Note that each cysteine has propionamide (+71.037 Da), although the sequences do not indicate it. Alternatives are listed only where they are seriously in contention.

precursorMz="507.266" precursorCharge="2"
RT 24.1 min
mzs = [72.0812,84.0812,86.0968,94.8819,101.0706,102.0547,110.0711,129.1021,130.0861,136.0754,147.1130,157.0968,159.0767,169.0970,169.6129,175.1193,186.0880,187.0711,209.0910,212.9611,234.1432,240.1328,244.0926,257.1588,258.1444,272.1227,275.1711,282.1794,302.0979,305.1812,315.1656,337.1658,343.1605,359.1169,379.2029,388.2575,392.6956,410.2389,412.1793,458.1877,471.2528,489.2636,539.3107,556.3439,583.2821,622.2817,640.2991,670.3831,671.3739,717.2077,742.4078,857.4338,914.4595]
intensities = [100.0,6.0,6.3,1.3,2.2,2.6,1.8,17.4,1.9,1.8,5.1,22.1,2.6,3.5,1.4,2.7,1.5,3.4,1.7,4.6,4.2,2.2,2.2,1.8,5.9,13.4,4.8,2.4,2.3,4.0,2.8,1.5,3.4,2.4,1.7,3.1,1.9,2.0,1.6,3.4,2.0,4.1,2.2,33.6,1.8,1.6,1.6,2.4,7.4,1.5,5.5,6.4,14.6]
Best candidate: VGDAN(+0.98)PALQK
Match probability: 99%
Mods: deamidation on N5
Molecular formula: C43H72N12O16
Calculated monoisotopic mass: 1012.5189 Da
Bonds covered: 8 of 9
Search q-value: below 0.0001
Species: Bos taurus
Order not fixed by the main ion series: P6-A7
Annotated peaks: 72.0812 is immonium V; 556.3439 is y5; 157.0968 is b2; 129.1021 is a2; 914.4595 is y9; 272.1227 is b3; 671.3739 is y6; 857.4338 is y8; 86.0968 is immonium L/I; 84.0812 is immonium K-17; 258.1444 is y2-17; 742.4078 is y7; 147.1130 is y1; 275.1711 is y2; 169.0970 is int(PA); 343.1605 is b4; 458.1877 is b5; 187.0711 is int(DA); 388.2575 is y3; 315.1656 is a4; 159.0767 is int(DA-28); 359.1169 is int(GDAN(+0.98)); 282.1794 is int(PAL); 302.0979 is int(DAN(+0.98)); 101.0706 is immonium Q; 244.0926 is int(GDA); 410.2389 is int(PALQ); 130.0861 is y1-17; 257.1588 is y2-18

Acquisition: The sample was taken from Bos taurus. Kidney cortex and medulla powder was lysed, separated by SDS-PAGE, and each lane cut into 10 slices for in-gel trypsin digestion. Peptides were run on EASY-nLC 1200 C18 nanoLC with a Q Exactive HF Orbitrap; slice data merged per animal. Digestion was done with trypsin. Spectrometer: Q Exactive HF.